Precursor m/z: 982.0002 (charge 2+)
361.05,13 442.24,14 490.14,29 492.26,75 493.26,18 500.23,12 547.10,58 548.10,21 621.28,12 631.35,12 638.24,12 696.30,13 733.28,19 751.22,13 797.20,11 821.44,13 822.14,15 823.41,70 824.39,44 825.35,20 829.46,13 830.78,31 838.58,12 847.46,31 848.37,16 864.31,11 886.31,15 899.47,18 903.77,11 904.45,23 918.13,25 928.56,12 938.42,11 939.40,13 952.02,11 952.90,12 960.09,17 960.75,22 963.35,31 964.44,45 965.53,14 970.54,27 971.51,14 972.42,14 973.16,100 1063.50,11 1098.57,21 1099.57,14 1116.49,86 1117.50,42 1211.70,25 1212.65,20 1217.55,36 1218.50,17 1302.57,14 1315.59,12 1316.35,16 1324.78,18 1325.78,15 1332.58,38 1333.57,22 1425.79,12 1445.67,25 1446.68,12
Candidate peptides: {"GVITFLDTPGHEAFTAMR": 0.90}
Elemental formula: C88H135N23O26S
Backbone bonds with an ion: 6 of 17
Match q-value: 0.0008
Species: Acidithiobacillus caldus
Measured neutral mass: 1961.986 Da
Stretches of unproven order: G1-F5, P9-H11, A13-R18
Fragment matches:
696.30  y6
825.35  y7
1116.49  y10
1217.55  y11
1332.58  y12
1445.67  y13
631.35  b6
847.46  b8
1315.59  y12-17
500.23  b5-18
829.46  b8-18
973.16  precursor-18^2
848.37  b8 M+1
1117.50  y10 M+1
1218.50  y11 M+1
1333.57  y12 M+1
1446.68  y13 M+1

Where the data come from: The sample analysed here came from Acidithiobacillus caldus. Conditions of this sample: strain: DSM 8584; genome: GCF_000175575.2; setting: axenic continuous culture, 38 °C; medium: Mackintosh basal salt medium with 5 mM potassium tetrathionate, pH 2.0. The peptides result from digestion with trypsin. For these measurements the instrument was LTQ Orbitrap Elite and fragmentation was done by CID. Fragment masses are of low resolution, good to about 0.5 m/z.